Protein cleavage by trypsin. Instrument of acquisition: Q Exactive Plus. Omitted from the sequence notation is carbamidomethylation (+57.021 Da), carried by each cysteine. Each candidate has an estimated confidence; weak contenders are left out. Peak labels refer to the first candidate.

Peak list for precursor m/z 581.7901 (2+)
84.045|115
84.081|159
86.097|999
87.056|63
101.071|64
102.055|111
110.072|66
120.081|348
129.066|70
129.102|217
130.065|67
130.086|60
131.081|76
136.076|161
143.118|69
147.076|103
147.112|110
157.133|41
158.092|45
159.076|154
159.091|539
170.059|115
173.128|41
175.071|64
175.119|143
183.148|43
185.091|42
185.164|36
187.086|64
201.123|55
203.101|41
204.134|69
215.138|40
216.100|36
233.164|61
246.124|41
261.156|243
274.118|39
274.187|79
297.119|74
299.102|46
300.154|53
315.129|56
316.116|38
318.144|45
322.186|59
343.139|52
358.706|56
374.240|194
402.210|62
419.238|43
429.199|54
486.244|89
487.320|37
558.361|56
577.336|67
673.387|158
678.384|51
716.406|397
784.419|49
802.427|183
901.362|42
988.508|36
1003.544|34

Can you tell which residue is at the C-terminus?
K, lysine.

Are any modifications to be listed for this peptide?
No, none.

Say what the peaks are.
- 84.05: E-H2O immonium
- 84.08: K-NH3 immonium
- 86.10: L/I immonium
- 102.06: E immonium
- 129.10: y1-H2O
- 130.09: y1-NH3
- 147.08: a2
- 147.11: y1
- 159.09: W immonium
- 175.07: b2
- 204.13: y2
- 246.12: int(SW-CO)
- 261.16: y3
- 274.12: int(SW)
- 300.15: int(DAI)
- 316.12: int(EDA)
- 343.14: b3-H2O
- 374.24: y4
- 429.20: int(EDAI)
- 486.24: y9-NH3^2
- 487.32: y5
- 558.36: y6
- 673.39: y7
- 784.42: y8-H2O
- 802.43: y8
- 988.51: y9

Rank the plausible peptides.
SSWEDAIIGGK (confidence 99%)

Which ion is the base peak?
You are looking at L/I immonium at m/z 86.097, which corresponds to the immonium ion of leucine or isoleucine.